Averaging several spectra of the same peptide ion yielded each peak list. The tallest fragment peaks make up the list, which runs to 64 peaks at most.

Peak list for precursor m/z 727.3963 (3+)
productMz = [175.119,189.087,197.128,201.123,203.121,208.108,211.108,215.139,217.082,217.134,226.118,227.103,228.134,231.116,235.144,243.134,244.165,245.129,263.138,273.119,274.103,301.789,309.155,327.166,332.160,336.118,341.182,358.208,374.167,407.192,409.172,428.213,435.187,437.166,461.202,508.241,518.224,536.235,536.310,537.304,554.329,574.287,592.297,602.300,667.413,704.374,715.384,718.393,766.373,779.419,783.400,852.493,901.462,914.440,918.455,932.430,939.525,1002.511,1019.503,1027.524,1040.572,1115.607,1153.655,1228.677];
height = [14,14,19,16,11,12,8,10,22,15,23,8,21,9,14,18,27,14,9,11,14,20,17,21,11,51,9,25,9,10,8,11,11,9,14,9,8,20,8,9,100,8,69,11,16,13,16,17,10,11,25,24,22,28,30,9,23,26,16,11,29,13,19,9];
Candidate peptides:
* VQGVDLGNMIITSGQIPVNPK - 99%
Formula: C95H162N26O30S
Theoretical neutral mass: 2179.1671 Da
Bond coverage: 11 of 20
Protein: 2-iminobutanoate/2-iminopropanoate deaminase (ridA, P0AF93)
Location: 18-38
Residues whose order the peaks leave open: V1-Q2, G3-N8, G14-Q15, P17-V18, P20-K21
Fragment ions:
554.33,y5
1040.57,y10
914.44,b9
244.17,y2
783.40,b8
358.21,y3
852.49,y8
939.53,y9
228.13,b2
1153.66,y11
667.41,y6
273.12,SGQ internal
1027.52,b10
766.37,b8-NH3
374.17,TSGQ internal
341.18,y3-NH3
537.30,y5-NH3
211.11,b2-NH3

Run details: This sample is of Escherichia coli origin. Fragmentation technique: HCD.